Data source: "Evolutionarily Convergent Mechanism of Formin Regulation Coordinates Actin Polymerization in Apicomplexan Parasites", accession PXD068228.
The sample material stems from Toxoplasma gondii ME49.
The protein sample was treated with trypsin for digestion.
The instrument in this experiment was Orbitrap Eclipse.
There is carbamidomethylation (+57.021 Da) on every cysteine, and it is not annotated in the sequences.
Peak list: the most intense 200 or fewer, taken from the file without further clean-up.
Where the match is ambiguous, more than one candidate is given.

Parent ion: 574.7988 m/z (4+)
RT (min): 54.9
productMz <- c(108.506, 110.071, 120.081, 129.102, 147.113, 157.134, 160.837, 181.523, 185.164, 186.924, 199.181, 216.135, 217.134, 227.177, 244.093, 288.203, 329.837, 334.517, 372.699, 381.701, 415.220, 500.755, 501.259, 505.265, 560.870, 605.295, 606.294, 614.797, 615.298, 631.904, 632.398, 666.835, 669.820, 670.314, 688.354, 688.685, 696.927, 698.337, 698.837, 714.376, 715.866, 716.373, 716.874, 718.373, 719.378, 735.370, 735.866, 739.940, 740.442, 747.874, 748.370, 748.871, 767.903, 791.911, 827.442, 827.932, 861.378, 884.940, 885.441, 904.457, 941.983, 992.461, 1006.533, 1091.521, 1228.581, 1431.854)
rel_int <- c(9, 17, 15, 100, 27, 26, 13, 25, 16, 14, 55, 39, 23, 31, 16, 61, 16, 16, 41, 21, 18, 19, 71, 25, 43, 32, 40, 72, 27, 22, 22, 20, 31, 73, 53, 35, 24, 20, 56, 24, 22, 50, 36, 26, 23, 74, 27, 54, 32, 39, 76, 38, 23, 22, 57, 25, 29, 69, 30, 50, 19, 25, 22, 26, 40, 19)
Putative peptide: SKQALDALLQHVDDEKEQTK - 99%
Error: -2.0 ppm; Matched intensity: 39%; Bond coverage: 11 of 19; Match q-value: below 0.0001; From protein: Transmembrane protein (TGME49_212300, S8G5E3); Location: 207-226; Protein's organism: Toxoplasma gondii; Observed mass: 2295.166 Da; Order not fixed by the main ion series: S1-K2, Q3-L5, L9-Q10, E15-K16, E17-T19
Interpreted peaks: imm H at 110.071 | y1-H2O at 129.102 | y1 at 147.113 | b2 at 216.135 | y6-H2O 2+ at 372.699 | y6 2+ at 381.701 | y4 at 505.265 | y10 2+ at 614.797 | y10 2+ 13C at 615.298 | y11-H2O 2+ at 669.820 | y11-NH3 2+ at 670.314 | b7 at 714.376 | y12 2+ at 735.370 | y12 2+ 13C at 735.866 | b14 2+ at 767.903 | y13 2+ at 791.911 | y14 2+ at 827.442 | y15 2+ at 884.940 | y15 2+ 13C at 885.441 | y8 at 992.461 | y9 at 1091.521 | y10 at 1228.581